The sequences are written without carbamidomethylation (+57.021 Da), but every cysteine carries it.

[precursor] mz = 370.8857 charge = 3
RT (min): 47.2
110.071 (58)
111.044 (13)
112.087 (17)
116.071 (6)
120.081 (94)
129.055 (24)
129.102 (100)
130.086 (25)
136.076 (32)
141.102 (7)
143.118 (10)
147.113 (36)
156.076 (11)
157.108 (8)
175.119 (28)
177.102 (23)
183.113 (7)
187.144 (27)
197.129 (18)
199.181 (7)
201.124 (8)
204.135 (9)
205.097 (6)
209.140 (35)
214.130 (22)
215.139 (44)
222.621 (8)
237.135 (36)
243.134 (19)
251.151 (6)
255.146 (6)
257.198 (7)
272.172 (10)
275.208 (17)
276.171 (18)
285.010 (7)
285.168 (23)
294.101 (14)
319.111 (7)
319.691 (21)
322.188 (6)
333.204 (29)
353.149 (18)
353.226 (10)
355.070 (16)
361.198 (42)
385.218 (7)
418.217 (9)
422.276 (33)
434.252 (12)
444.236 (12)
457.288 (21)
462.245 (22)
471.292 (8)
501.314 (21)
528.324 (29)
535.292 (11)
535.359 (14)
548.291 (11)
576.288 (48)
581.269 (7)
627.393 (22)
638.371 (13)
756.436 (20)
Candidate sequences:
#1 RGFTNIFKK, probability 99%
PTMs: none; Elemental formula: C52H83N15O12; Calculated mass: 1109.6346 Da; Precursor error: +0.6 ppm; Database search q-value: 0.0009; Observed mass: 1109.635 Da; Order not shown by the fragments: R1-G2
Identified fragments: 112.087: R-NH3 immonium | 120.081: F immonium | 129.102: y1-H2O | 130.086: y1-NH3 | 147.113: y1 | 214.130: b2 | 222.621: b4-H2O++ | 257.198: y2-H2O | 275.208: y2 | 333.204: a3 | 361.198: b3 | 422.276: y3 | 434.252: a4 | 444.236: b4-H2O | 462.245: b4 | 535.359: y4 | 548.291: a5 | 576.288: b5
Probably co-isolated: LEIEVAGKPR, charge 3, m/z 371.22; its peaks: 175.119: y1 | 243.134: b2 | 272.172: y2 | 457.288: y4 | 528.324: y5 | 627.393: y6 | 756.436: y7

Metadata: The protein sample was treated with trypsin for digestion. Setup: Orbitrap Exploris 480, HCD.